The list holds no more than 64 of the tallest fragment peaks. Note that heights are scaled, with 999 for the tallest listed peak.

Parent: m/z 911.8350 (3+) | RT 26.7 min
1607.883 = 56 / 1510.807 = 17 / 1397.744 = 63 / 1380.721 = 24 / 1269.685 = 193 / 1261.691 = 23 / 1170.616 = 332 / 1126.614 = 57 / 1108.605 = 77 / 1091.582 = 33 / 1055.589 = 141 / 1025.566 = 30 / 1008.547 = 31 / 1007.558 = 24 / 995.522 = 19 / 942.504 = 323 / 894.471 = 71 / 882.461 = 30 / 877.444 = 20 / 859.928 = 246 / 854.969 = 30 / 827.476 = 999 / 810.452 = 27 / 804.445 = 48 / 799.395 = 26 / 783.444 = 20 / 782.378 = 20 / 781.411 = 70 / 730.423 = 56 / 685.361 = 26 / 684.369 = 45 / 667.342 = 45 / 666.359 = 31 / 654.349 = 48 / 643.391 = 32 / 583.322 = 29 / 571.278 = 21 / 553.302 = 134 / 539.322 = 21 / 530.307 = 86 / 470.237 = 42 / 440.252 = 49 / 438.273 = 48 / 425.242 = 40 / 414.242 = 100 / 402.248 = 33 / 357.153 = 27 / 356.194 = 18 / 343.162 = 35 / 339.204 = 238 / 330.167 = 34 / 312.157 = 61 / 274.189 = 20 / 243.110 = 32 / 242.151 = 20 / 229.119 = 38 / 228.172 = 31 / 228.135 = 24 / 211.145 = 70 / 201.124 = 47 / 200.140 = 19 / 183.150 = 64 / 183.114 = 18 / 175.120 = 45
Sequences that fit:
* EVTINQNLLTPLQVDIDPSIQQVR: 99%
Modified residues: none; Molecular formula: C119H201N33O40; Intensity explained: 84%
Fragment matches:
- 827.476: y7
- 1170.616: y10
- 942.504: y8
- 339.204: PLQ internal
- 1269.685: y11
- 1055.589: y9
- 553.302: PLQVD internal
- 414.242: y7^2+
- 530.307: y4
- 1108.605: b10-H2O
- 894.471: b8-H2O
- 211.145: PL internal
- 183.150: PL-CO internal
- 1397.744: y12
- 312.157: b3-H2O
- 1126.614: b10
- 730.423: y6
- 1607.883: y14
- 440.252: TPLQ internal
- 804.445: y14^2+
- 438.273: PLQV internal
- 201.124: a2
- 667.342: b6-H2O
- 175.120: y1
- 470.237: INQN internal
- 425.242: b4-H2O
- 229.119: b2
- 343.162: QVD internal
- 330.167: b3
- 402.248: y3
- 643.391: y5
- 243.110: NQ internal
- 1008.547: b9-NH3
- 1025.566: b9
- 854.969: y15^2+
- 810.452: y7-NH3
- 357.153: NQN internal
- 799.395: b7
- 228.135: IN internal
- 1007.558: b9-H2O
- 1380.721: y12-NH3
- 274.189: y2
- 242.151: LQ internal
- 782.378: b7-NH3
- 200.140: IN-CO internal
- 356.194: INQ internal

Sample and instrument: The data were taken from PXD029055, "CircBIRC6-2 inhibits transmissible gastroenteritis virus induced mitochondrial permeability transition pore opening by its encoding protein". The sample is from Sus scrofa domesticus. Recorded for this sample: strain: IPEC-J2; material: cells; genotype: overexpression of Flag-BIRC6-236aa; treatment: TGEV infection; dose: 1 MOI; time: 12 h after infection; extract: anti-Flag immunoprecipitate. Protease used: trypsin. Precursors were fragmented using HCD; instrument: Orbitrap Fusion Lumos.